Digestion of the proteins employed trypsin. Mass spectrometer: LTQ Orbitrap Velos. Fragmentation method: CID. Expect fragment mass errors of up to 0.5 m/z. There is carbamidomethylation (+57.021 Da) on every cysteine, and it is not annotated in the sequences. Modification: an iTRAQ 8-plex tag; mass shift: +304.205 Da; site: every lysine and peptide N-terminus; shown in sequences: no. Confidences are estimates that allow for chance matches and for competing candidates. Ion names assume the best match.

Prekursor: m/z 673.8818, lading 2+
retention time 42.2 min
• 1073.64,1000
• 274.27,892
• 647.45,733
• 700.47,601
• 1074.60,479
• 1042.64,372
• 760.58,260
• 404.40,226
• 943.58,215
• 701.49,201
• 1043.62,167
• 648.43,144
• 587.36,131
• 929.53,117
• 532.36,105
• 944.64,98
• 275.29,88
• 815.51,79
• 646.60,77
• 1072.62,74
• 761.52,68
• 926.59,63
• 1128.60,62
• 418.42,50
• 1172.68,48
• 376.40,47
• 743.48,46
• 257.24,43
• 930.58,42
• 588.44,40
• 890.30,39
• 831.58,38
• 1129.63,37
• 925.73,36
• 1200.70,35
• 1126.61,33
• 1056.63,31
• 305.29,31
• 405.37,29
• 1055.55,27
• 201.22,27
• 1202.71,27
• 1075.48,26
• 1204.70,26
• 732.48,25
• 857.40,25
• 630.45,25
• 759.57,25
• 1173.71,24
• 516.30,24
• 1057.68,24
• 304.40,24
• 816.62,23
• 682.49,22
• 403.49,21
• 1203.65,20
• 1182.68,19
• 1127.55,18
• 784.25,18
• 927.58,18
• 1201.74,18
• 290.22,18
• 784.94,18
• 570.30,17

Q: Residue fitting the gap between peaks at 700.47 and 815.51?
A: The gap comes to 115.04. The residue that fits is aspartate (D), residue mass 115.03.

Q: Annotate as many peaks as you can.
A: y2 = 274.27, y5 = 587.36, y6 = 700.47, y7 = 815.51, y8 = 943.58, b1 = 404.40, b2 = 532.36, b3 = 647.45, b4 = 760.58, b7 = 1073.64, b8 = 1172.68, y2-NH3 = 257.24, y6-H2O = 682.49, y8-NH3 = 926.59, b3-NH3 = 630.45, b4-NH3 = 743.48, b7-H2O = 1055.55, b7-NH3 = 1056.63, a1 = 376.40, a4 = 732.48, b1 isotope = 405.37, y5 isotope = 588.44, b3 isotope = 648.43, y6 isotope = 701.49, b4 isotope = 761.52, y7 isotope = 816.62, y8-NH3 isotope = 927.58, y8 isotope = 944.64, b7-NH3 isotope = 1057.68, b7 isotope = 1074.60, b8 isotope = 1173.71

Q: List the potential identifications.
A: VQDLPTDVR
Chance of being right: 0.99